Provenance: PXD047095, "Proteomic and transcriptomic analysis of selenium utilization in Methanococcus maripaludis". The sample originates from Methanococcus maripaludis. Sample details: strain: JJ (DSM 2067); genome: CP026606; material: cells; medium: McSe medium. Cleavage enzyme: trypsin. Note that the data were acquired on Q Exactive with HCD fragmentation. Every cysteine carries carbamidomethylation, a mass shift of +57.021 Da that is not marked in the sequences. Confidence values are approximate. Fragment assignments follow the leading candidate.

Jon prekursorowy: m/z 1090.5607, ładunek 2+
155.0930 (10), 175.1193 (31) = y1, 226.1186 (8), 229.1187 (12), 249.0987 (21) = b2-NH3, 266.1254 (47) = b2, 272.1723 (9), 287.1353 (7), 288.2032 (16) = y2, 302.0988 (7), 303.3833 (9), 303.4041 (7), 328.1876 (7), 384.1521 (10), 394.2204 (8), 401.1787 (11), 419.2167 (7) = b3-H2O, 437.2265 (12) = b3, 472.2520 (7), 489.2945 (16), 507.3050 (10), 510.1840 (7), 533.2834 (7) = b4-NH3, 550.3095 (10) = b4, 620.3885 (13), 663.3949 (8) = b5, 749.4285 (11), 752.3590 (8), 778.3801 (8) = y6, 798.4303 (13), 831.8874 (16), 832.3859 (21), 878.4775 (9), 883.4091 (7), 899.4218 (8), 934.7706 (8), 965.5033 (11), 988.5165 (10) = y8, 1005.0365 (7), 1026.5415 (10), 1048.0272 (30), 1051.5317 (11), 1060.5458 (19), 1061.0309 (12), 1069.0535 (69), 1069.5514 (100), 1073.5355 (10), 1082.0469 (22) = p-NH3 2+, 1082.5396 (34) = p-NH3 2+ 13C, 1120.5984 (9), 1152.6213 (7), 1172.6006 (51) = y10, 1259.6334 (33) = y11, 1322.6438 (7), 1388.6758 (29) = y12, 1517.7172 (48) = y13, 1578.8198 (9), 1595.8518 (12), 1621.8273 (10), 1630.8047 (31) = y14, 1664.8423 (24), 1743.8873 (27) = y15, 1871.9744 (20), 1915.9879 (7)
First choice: HQK(carb)LIEESPSPIMTEELR (high, 90%)
PTMs: carbamylation on K3
Monoisotopic mass: 2179.0943 Da
Precursor mass error: +5.7 ppm
Backbone bonds with an ion: 11 of 17
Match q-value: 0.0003
Precursor neutral mass: 2179.107 Da
Order taken from the database: H1-Q2, P9-S10, P11-I12, M13-E16